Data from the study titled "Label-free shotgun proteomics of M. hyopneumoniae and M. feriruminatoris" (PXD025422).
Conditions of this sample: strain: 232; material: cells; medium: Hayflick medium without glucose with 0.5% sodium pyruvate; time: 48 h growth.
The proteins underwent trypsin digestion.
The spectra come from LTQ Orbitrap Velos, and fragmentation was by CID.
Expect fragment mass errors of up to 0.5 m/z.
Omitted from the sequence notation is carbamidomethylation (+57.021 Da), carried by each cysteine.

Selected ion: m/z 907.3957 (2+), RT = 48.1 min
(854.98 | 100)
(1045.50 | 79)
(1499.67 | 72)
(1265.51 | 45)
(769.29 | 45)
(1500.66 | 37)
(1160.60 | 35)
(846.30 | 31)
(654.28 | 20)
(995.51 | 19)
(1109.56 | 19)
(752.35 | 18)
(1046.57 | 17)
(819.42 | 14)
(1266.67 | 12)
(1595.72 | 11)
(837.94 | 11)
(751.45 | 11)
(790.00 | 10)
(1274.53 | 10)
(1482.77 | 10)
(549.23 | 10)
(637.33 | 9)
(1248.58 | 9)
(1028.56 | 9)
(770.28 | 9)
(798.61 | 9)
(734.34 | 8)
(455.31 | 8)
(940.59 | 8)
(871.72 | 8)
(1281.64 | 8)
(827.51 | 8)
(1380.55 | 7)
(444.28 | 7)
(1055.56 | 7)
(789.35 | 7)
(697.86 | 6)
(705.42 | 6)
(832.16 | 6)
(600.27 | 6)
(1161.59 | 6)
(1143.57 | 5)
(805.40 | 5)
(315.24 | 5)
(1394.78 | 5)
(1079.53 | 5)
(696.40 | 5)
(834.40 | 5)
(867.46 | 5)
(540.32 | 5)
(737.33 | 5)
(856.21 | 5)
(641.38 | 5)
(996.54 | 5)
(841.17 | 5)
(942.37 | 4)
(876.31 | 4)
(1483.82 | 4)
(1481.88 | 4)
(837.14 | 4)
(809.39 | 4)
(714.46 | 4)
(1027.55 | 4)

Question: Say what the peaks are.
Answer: 1045.50 is y10; 1499.67 is y14; 1265.51 is b12; 769.29 is b7; 1500.66 is y14 M+1; 1160.60 is y11; 654.28 is b6; 995.51 is b9; 1109.56 is b10; 752.35 is b7-NH3; 1046.57 is y10 M+1; 819.42 is y8; 1266.67 is b12 M+1; 1595.72 is b15; 751.45 is b7-H2O; 1274.53 is y12; 549.23 is y5; 637.33 is b6-NH3; 1248.58 is b12-NH3; 1028.56 is y10-NH3; 770.28 is b7 M+1; 1380.55 is b13; 705.42 is y7; 1161.59 is y11 M+1; 1143.57 is y11-NH3; 315.24 is b3; 540.32 is b5; 996.54 is b9 M+1; 1027.55 is y10-H2O

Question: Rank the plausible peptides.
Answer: GEQPQNDPENGVDSQLS (99%)